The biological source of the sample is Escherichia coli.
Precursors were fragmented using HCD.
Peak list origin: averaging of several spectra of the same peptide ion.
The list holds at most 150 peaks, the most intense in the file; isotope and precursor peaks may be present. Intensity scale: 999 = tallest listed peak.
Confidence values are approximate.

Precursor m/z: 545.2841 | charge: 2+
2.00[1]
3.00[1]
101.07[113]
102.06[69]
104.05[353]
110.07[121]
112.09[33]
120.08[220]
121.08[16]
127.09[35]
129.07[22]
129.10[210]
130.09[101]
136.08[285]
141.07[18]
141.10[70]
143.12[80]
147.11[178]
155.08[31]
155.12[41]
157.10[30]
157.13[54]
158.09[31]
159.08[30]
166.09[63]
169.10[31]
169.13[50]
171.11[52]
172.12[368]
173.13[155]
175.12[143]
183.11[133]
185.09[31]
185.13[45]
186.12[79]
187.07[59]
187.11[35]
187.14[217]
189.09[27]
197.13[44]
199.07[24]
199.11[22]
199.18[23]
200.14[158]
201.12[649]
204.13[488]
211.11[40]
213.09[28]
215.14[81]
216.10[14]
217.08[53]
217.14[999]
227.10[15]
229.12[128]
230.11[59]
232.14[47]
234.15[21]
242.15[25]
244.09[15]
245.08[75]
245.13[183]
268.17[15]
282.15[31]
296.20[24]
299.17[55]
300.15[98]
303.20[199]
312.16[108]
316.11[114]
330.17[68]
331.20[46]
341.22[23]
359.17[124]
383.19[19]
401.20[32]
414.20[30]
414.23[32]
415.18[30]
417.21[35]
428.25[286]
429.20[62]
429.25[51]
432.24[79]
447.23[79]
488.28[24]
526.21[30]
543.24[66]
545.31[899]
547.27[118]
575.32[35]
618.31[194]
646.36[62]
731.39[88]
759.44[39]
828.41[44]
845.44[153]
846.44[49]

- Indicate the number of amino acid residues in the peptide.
  Number of residues: 10.

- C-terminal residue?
  K, lysine.

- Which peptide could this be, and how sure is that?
  MLNLADEVGK
Confidence: confident

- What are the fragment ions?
  217.14	a2
204.13	y2
104.05	Imm-M
129.10	y1-H2O
303.20	y3
618.31	y6
245.13	b2
147.11	y1
845.44	y8
359.17	b3
547.27	y5
316.11	int. ADE
130.09	y1-NH3
300.15	int. LAD
731.39	y7
186.12	y2-H2O
432.24	y4
102.06	Imm-E
429.20	int. LADE
299.17	int. NLA
846.44	y8 M+1
828.41	y8-NH3
187.11	y2-NH3
414.23	y4-H2O
415.18	int. ADEV
414.20	int. NLAD
341.22	int. LNL